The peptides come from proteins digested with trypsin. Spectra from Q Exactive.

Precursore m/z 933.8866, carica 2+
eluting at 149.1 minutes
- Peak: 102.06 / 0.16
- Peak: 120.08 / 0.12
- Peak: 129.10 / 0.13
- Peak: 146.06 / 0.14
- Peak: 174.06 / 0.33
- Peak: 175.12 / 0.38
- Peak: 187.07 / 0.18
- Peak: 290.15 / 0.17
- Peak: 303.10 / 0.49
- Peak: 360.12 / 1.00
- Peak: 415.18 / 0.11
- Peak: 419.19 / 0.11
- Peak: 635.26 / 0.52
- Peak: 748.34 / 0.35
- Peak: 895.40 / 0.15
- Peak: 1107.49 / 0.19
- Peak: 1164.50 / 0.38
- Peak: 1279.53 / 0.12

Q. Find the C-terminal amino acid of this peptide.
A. Arginine (R)

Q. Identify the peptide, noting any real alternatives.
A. [Acetyl]-MEGLDDGPDFLSEEDR
How sure: 99%

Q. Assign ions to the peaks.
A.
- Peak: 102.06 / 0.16 imm E
- Peak: 120.08 / 0.12 imm F
- Peak: 129.10 / 0.13 none
- Peak: 146.06 / 0.14 a1
- Peak: 174.06 / 0.33 b1
- Peak: 175.12 / 0.38 y1
- Peak: 187.07 / 0.18 internal EG
- Peak: 290.15 / 0.17 y2
- Peak: 303.10 / 0.49 b2
- Peak: 360.12 / 1.00 b3
- Peak: 415.18 / 0.11 internal EGLD
- Peak: 419.19 / 0.11 y3
- Peak: 635.26 / 0.52 y5
- Peak: 748.34 / 0.35 y6
- Peak: 895.40 / 0.15 y7
- Peak: 1107.49 / 0.19 y9
- Peak: 1164.50 / 0.38 y10
- Peak: 1279.53 / 0.12 y11

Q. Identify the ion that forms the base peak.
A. Assignment for m/z 360.12: b3, i.e. the first 3 residues (MEG), charge 1+.

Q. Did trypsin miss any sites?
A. No site was missed.

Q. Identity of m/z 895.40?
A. m/z 895.40 represents y7, namely the last 7 residues (FLSEEDR), charge 1+.

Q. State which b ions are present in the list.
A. b1, b2 and b3.